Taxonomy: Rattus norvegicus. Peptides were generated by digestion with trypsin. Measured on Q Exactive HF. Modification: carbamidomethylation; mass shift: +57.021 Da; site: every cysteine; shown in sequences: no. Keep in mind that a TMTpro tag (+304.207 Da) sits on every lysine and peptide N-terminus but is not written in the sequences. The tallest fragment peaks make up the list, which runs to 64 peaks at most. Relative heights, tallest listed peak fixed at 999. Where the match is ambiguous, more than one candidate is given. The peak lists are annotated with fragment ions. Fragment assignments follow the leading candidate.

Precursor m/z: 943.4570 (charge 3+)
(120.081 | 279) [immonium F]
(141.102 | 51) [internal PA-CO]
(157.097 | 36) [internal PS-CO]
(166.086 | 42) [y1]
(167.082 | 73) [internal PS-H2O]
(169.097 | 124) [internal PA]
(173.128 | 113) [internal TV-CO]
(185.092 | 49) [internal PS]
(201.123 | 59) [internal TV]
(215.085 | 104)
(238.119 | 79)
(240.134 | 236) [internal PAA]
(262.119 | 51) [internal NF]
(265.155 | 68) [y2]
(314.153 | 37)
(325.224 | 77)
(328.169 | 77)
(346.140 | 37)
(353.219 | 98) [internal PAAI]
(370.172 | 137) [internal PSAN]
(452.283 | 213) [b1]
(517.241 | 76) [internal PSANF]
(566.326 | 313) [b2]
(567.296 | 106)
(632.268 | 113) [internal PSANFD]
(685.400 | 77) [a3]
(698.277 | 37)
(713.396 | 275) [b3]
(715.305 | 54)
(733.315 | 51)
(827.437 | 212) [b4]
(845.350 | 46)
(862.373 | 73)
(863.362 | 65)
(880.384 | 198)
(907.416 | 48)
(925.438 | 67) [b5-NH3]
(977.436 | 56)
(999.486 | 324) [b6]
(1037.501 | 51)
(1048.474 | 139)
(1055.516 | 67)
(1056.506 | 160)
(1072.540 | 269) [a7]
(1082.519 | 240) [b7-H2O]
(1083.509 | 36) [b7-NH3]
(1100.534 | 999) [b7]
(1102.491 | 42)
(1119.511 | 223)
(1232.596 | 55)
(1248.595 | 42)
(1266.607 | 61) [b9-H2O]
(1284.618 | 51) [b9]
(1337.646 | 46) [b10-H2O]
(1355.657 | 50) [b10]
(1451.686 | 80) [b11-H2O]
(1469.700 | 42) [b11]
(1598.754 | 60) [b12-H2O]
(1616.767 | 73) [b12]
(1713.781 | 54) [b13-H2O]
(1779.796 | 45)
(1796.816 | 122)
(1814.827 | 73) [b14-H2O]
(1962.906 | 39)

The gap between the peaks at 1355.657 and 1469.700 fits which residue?
The peaks are 114.043 apart, matching asparagine (N) with residue mass 114.043.

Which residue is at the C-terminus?
F, phenylalanine.

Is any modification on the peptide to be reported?
Modifications to report: none.

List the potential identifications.
FNFNDGTPSANFDTFPAAIMTVF, 99%

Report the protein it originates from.
Voltage-dependent R-type calcium channel subunit alpha-1E (Cacna1e, Q07652), residues 580 to 602.